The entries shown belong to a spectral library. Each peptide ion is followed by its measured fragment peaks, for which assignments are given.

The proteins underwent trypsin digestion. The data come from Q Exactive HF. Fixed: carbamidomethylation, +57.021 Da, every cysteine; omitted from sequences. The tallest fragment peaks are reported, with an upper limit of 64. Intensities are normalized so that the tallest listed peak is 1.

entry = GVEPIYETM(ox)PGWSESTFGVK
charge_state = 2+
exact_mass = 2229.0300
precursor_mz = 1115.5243
129.102|0.24 a2
136.076|0.06 immonium Y
147.113|0.05 y1
157.097|0.21 b2
175.118|0.05
183.149|0.34 PI-CO internal
204.086|0.04
211.144|0.26 PI internal
227.102|0.15 EP internal
229.240|0.04
286.138|0.04 b3
303.201|0.04 y3
303.311|0.17
374.208|0.06 PIY internal
383.193|0.05 b4
503.251|0.14 EPIY internal
546.193|0.04
604.293|0.07 PIYET internal
631.344|0.04
638.349|0.07 y6
751.333|0.06 PIYETM(ox) internal
854.423|0.20 y8
940.951|0.06
973.449|0.05
1194.577|1.00 y11
1277.619|0.06 y12-CH4SO
1341.619|0.13 y12
1342.600|0.11
1442.654|0.14 y13
1507.694|0.04 y14-CH4SO
1571.699|0.06 y14
1572.698|0.07 y14 M+1
1671.775|0.05
1734.766|0.06 y15
Confidence: confident

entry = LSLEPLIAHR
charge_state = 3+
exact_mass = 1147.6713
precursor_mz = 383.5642
102.055|0.05 immonium E
109.065|0.04
110.071|0.03 immonium H
111.080|0.03
112.076|0.02
113.060|0.03
120.081|0.04
123.080|0.04
125.107|0.04
133.086|0.08
139.075|0.03
147.101|0.03
149.096|0.03
155.117|0.03
165.091|0.03
167.774|0.02
173.128|0.99 a2
175.119|0.33 y1
179.107|0.03
181.084|0.03
183.113|0.09 b2-H2O
183.149|0.33 PL-CO internal
193.084|0.02
196.481|0.02
199.180|0.04
201.123|0.50 b2
209.103|0.03 AH internal
211.144|0.24 PL internal
213.087|0.03
215.139|0.16 LE-CO internal
227.101|0.02 EP internal
243.133|0.15 LE internal
248.652|0.04 y4²⁺
251.125|0.04
252.145|0.02
295.151|0.18 y2-NH3
296.197|0.04 b3-H2O
303.336|0.08
312.159|0.03
312.177|0.20 y2
322.186|0.04 IAH internal
323.183|0.10
325.096|0.03
330.165|0.05 SLE internal
347.204|0.13
353.721|0.47 y6²⁺
365.194|0.05
366.188|0.04 y3-NH3
407.263|0.04
409.236|0.19 y7-H2O²⁺
421.256|0.03
441.198|0.04
443.249|0.05 b4
496.298|0.73 y4
609.382|0.28 y5
689.416|0.03
706.435|1.00 y6
835.477|0.13 y7
Confidence: confident